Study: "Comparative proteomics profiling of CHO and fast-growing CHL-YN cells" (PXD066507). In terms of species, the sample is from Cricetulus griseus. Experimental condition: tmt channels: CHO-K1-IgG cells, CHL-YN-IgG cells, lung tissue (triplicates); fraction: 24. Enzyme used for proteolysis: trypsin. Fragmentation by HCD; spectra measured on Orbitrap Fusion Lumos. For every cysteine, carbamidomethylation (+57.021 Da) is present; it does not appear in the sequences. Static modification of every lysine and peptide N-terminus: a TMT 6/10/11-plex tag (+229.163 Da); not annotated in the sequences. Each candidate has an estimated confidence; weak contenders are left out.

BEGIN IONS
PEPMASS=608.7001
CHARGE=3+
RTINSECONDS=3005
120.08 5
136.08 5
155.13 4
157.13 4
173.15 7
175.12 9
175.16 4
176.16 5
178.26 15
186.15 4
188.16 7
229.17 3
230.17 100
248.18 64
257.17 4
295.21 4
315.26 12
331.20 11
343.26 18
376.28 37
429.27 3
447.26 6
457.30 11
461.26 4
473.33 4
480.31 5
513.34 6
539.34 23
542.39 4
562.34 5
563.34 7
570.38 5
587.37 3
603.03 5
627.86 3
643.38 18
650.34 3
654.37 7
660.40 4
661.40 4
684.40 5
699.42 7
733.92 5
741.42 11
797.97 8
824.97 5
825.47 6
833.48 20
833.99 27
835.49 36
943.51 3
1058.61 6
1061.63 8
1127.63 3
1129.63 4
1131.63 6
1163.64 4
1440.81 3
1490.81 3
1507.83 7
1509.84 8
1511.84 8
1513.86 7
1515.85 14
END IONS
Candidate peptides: {"LNLENKDYK": "almost certain"}
Formula: C74[13C]12H141N16[15N]3O23
Monoisotopic mass: 1823.0761 Da
Backbone bonds with an ion: 7 of 8
Order not shown by the fragments: N5-K6
Peak identities: imm Y at 136.08; intact tag at 230.17; a1+ at 315.26; b1+ at 343.26; y1+ at 376.28; b2+ at 457.30; y2+ at 539.34; a3+ at 542.39; y5++ at 563.34; b3+ at 570.38; precursor-NH3+++ at 603.03; y6++ at 627.86; b7++ at 643.38; y3+ at 654.37; y7++ at 684.40; b4+ at 699.42; y8++ at 741.42